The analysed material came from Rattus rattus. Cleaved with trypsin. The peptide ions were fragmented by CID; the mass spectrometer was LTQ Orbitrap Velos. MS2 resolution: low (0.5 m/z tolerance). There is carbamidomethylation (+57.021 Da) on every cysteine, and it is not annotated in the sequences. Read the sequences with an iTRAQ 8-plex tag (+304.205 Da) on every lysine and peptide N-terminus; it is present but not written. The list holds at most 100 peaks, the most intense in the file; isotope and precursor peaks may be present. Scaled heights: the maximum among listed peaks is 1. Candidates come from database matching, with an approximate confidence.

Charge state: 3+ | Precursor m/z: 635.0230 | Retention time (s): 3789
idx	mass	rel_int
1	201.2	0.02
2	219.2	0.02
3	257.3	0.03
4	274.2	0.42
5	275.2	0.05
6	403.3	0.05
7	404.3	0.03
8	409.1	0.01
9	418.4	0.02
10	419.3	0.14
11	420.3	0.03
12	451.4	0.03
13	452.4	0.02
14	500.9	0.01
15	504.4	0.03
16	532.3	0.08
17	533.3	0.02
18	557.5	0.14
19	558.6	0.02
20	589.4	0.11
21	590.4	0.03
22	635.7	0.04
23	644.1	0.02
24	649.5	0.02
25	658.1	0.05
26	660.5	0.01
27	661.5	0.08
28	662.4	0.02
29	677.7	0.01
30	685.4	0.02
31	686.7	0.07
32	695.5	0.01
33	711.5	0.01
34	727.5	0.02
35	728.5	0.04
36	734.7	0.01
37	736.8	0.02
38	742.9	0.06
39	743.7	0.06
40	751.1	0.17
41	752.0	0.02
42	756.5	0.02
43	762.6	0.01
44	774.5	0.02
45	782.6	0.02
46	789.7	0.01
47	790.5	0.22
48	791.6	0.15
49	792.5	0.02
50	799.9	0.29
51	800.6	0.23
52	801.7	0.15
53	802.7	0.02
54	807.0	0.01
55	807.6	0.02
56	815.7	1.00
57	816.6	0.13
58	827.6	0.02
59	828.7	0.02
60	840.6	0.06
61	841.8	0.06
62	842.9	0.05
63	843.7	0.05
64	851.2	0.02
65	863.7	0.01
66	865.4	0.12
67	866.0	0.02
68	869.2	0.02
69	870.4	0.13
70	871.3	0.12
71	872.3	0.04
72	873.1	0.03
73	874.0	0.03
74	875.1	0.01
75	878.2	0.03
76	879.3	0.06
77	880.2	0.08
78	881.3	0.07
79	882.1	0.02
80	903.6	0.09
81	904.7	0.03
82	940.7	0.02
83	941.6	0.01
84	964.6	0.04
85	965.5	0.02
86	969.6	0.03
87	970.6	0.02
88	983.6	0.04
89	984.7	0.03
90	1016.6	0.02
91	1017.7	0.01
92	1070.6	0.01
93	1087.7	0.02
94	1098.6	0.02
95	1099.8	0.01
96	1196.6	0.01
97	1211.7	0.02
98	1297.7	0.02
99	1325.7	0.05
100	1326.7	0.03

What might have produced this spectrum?
NIEEILAARGEEVR
Estimated confidence: 0.99
Competing matches: none close

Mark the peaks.
815.7 is b12 2+; 274.2 is y2; 790.5 is b4; 751.1 is b11 2+; 557.5 is y10 2+; 419.3 is b1; 870.4 is y8-NH3; 865.4 is b13 2+; 589.4 is y5; 903.6 is b5; 532.3 is y4; 661.5 is b3; 403.3 is y3; 658.1 is b9 2+; 983.6 is y9-NH3; 728.5 is y6-NH3; 904.7 is b5 isotope; 420.3 is b1 isotope; 590.4 is y5 isotope; 984.7 is y9-NH3 isotope; 257.3 is y2-NH3; 504.4 is a2; 1016.6 is b6; 1087.7 is b7; 662.4 is b3 isotope; 727.5 is y6-H2O; 533.3 is y4 isotope; 1017.7 is b6 isotope

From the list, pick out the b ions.
b1, b3, b4, b5, b6, b7, b9, b11, b12 and b13.